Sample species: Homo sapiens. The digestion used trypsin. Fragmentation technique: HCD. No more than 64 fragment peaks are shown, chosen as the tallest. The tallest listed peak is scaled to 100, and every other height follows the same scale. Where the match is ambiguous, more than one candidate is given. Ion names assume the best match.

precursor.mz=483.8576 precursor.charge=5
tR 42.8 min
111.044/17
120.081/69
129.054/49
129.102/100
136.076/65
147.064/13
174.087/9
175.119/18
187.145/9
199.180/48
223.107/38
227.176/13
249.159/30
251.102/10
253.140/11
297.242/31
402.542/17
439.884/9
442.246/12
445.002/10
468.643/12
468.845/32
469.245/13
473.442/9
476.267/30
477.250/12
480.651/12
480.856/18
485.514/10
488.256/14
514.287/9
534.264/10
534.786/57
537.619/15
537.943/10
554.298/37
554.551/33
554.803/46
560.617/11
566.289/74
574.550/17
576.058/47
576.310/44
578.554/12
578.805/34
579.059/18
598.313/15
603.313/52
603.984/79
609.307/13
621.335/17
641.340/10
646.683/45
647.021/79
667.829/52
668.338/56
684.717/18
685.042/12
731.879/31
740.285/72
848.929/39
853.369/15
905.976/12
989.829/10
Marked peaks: y1 at 175.119; y6++ at 442.246; y8++ at 534.786; y9++ at 603.313; y9+++ at 402.542; y10++ at 667.829; y11++ at 731.879; y11+++ at 488.256; y13++ at 848.929; y13+++ at 566.289; y14+++ at 603.984; y15+++ at 646.683; a2 at 174.087; imm. F at 120.081; imm. Y at 136.076; y15+++ isotope at 647.021
Suggested sequence: NSYIKLSFKEHGQIEFYRR
Match probability: 99%
Bonds covered: 9 of 18; Protein match: Vacuolar protein-sorting-associated protein 36 (VPS36, Q86VN1); Protein's organism: Homo sapiens